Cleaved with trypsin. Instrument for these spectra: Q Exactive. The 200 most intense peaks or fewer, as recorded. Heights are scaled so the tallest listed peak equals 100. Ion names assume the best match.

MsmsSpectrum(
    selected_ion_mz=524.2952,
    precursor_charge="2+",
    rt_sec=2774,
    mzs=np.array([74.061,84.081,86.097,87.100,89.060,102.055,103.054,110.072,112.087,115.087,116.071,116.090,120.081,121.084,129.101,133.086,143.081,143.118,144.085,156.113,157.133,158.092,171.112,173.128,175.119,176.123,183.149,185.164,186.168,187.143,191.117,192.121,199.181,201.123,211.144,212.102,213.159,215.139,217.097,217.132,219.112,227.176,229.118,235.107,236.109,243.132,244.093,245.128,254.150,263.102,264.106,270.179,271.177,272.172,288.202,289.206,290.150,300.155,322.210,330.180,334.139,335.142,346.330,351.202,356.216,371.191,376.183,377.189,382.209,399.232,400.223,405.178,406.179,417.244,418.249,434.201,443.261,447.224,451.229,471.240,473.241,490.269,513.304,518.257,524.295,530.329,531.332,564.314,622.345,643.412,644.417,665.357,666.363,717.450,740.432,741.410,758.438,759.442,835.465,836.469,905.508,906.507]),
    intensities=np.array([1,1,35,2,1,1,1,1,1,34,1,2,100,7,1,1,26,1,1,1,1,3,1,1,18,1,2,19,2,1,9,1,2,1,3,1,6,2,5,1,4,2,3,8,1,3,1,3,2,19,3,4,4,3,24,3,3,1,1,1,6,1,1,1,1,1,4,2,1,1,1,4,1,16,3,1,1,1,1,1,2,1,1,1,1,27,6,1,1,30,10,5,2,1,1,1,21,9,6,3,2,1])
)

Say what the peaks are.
[(175.119, "y1 +R"), (288.202, "y2 +L"), (417.244, "y3 +E"), (530.329, "y4 +L"), (643.412, "y5 +L"), (322.210, "y5^2"), (758.438, "y6 +D"), (905.508, "y7 +F"), (143.081, "b2 +AA"), (290.150, "b3 +F"), (405.178, "b4 +D"), (518.257, "b5 +L"), (158.092, "y1-17"), (271.177, "y2-17"), (399.232, "y3-18"), (400.223, "y3-17"), (513.304, "y4-17"), (740.432, "y6-18"), (741.410, "y6-17"), (115.087, "a2"), (490.269, "a5"), (524.295, "precursor^2"), (191.117, "AF-28 internal"), (199.181, "LL-28 internal"), (201.123, "DL-28 internal"), (215.139, "LE-28 internal"), (219.112, "AF internal"), (227.176, "LL internal"), (229.118, "DL internal"), (235.107, "FD-28 internal"), (243.132, "LE internal"), (263.102, "FD internal"), (334.139, "AFD internal"), (356.216, "LLE internal"), (376.183, "FDL internal"), (447.224, "AFDL internal"), (471.240, "DLLE internal"), (86.097, "immonium L/I"), (102.055, "immonium E"), (112.087, "immonium R-17"), (120.081, "immonium F"), (87.100, "immonium L/I iso1"), (116.090, "a2 iso1"), (121.084, "immonium F iso1"), (144.085, "b2 iso1"), (176.123, "y1 iso1"), (192.121, "AF-28 internal iso1"), (236.109, "FD-28 internal iso1"), (264.106, "FD internal iso1"), (289.206, "y2 iso1"), (335.142, "AFD internal iso1"), (377.189, "FDL internal iso1"), (406.179, "b4 iso1"), (418.249, "y3 iso1"), (531.332, "y4 iso1"), (644.417, "y5 iso1"), (759.442, "y6 iso1"), (906.507, "y7 iso1")]

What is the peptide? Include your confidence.
- AAFDLLELR, probability 99%
Likely co-fragmented peptide: VLGLTLFER (2+), giving b2 213.159, b3 270.179, y3 451.229, y4 564.314, y5 665.357, y7 835.465